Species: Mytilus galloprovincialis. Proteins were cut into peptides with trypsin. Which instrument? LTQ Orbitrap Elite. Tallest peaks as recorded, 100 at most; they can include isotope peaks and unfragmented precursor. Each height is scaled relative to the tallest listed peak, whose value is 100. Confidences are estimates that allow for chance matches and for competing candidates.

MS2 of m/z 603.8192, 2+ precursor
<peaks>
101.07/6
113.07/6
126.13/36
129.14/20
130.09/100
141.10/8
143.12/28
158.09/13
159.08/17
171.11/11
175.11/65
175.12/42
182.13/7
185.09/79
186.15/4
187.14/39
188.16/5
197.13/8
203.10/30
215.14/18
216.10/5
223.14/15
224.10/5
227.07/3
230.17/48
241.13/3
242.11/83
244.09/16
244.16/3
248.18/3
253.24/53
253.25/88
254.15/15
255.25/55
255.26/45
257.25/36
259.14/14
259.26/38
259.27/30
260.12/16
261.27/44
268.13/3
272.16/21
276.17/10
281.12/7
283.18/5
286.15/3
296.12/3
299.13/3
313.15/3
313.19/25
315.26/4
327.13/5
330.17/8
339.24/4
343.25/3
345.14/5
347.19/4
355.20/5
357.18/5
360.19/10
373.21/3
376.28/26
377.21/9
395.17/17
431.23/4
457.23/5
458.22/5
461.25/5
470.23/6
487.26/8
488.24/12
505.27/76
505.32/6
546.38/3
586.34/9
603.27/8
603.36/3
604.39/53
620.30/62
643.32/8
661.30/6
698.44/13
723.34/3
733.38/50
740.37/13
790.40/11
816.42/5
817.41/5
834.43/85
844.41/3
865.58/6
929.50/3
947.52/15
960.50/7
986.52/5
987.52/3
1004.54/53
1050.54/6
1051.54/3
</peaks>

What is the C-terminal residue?
Arginine, written R.

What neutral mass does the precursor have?
1205.624 Da, obtained as 2 × (m/z − 1.00728).

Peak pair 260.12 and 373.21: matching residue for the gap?
Measured gap 113.09 versus residue mass 113.08: a match to leucine or isoleucine (L/I).

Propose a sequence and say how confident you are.
TTGLTIDQTTR
Chance of being right: 99%

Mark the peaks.
175.12 is y_1 +R, 276.17 is y_2 +T, 377.21 is y_3 +T, 505.27 is y_4 +Q, 620.30 is y_5 +D, 733.38 is y_6 +I, 834.43 is y_7 +T, 947.52 is y_8 +L, 1004.54 is y_9 +G, 203.10 is b_2 +TT, 260.12 is b_3 +G, 373.21 is b_4 +L, 158.09 is y_1-NH3, 259.14 is y_2-NH3, 360.19 is y_3-NH3, 487.26 is y_4-H2O, 488.24 is y_4-NH3, 816.42 is y_7-H2O, 817.41 is y_7-NH3, 929.50 is y_8-H2O, 986.52 is y_9-H2O, 185.09 is b_2-H2O, 242.11 is b_3-H2O, 355.20 is b_4-H2O, 175.11 is a_2, 143.12 is int. GL-CO, 159.08 is int. TG, 171.11 is int. GL, 187.14 is int. LT-CO, 197.13 is int. LT-H2O, 215.14 is int. LT, 216.10 is int. DQ-CO, 244.09 is int. DQ, 254.15 is int. TGL-H2O, 272.16 is int. TGL, 327.13 is int. DQT-H2O, 330.17 is int. TID, 345.14 is int. DQT, 357.18 is int. IDQ, 458.22 is int. TIDQ, 101.07 is immonium Q, 126.13 is reporter, 129.14 is reporter

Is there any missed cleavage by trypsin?
No, none.

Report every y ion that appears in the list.
y1, y2, y3, y4, y5, y6, y7, y8 and y9.

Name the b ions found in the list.
b2, b3 and b4.